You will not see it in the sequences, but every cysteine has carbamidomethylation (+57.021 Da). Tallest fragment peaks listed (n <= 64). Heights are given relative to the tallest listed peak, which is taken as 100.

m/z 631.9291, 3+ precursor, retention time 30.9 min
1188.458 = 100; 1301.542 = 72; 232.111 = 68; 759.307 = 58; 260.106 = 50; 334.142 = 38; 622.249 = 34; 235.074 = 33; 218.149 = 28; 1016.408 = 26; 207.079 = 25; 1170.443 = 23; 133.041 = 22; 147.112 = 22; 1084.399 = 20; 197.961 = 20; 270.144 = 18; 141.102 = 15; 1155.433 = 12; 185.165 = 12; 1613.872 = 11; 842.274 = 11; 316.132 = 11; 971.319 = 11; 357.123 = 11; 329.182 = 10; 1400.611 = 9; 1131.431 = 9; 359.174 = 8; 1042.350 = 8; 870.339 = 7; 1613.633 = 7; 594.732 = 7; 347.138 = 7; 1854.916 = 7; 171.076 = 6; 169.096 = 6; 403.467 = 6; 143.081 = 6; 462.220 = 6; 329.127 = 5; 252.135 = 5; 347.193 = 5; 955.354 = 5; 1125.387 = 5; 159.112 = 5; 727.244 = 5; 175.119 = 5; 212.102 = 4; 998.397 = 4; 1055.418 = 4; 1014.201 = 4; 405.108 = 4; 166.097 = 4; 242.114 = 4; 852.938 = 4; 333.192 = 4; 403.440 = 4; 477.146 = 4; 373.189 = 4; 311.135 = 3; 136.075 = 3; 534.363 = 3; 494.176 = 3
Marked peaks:
ion	m/z
y1 +K	147.112
y2 +A	218.149
y3 +E	347.193
y4 +D	462.220
y5 +C	622.249
y6 +H	759.307
y8 +EQ	1016.408
y9 +D	1131.431
y10 +G	1188.458
y10(2+)	594.732
y11 +L	1301.542
y12 +V	1400.611
b2 +M[Oxidation]S	235.074
b3 +V	334.142
b4 +C	494.176
y3-H2O	329.182
y7-NH3	870.339
y8-H2O	998.397
y10-H2O	1170.443
b2-CH4SO	171.076
b3-CH4SO	270.144
b3-H2O	316.132
a2	207.079
int(VC-CO)	232.111
int(VC)	260.106
int(SVC-H2O)	329.127
int(SVC)	347.138
int(VCV)	359.174
int(CVL)	373.189
int(CDE)	405.108
imm. C(cam)	133.041
Assignment: M[Oxidation]SVCVLGDEQHCDEAK (confidence 99%)
Modifications: oxidation on M1; Elemental formula: C74H120N22O30S3; Calculated monoisotopic mass: 1892.7703 Da; Matched intensity: 75%; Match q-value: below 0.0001

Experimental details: The sample originates from Schistosoma mansoni. Sample details: material: esophageal fragment of adult worm; time: adult, 45 days after mouse infection. The protein sample was treated with trypsin for digestion. Instrument for these spectra: Q Exactive HF.